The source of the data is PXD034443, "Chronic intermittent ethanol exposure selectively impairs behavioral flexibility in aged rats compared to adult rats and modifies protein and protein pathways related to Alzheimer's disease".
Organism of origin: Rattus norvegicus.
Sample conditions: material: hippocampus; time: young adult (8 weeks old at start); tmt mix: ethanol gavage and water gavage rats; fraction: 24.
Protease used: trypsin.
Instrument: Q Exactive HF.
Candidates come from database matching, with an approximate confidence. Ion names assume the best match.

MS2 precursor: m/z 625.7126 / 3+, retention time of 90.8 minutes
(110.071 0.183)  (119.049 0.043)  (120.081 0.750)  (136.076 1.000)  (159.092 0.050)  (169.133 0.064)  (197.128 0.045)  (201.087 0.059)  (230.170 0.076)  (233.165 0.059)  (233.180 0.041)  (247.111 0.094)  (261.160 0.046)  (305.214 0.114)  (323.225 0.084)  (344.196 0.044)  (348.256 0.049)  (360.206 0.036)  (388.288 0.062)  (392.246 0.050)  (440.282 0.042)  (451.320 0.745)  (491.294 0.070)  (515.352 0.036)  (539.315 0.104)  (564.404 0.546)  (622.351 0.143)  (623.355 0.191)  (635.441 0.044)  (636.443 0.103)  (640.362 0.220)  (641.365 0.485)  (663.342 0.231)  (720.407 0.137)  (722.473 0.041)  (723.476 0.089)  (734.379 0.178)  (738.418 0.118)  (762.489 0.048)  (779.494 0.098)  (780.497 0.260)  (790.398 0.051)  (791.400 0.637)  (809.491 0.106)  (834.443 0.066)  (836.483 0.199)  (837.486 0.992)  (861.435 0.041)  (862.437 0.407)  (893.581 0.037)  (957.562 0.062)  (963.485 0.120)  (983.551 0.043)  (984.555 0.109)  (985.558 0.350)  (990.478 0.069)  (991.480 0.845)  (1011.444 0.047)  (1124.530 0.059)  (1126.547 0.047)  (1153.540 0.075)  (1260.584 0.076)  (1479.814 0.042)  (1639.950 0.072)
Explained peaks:
y1: 451.320
y2: 564.404
y3: 635.441
y4: 722.473
y5: 779.494
b1: 392.246
b2: 539.315
b3: 640.362
b5: 836.483
b6: 983.551
b3-H2O: 622.351
PVF internal: 344.196
imm(F): 120.081
intact tag: 305.214
Leading candidate: (tmtpro)-SFTPVFLGSALK(tmtpro)
Match probability: 99%
Mods: a TMTpro tag on the N-terminus and a TMTpro tag on K12
Chemical formula: C77[13C]14H145N15[15N]4O22
Precursor mass error: -0.2 ppm
Species: Rattus norvegicus
Observed mass: 1874.116 Da
Residues whose order the peaks leave open: P4-V5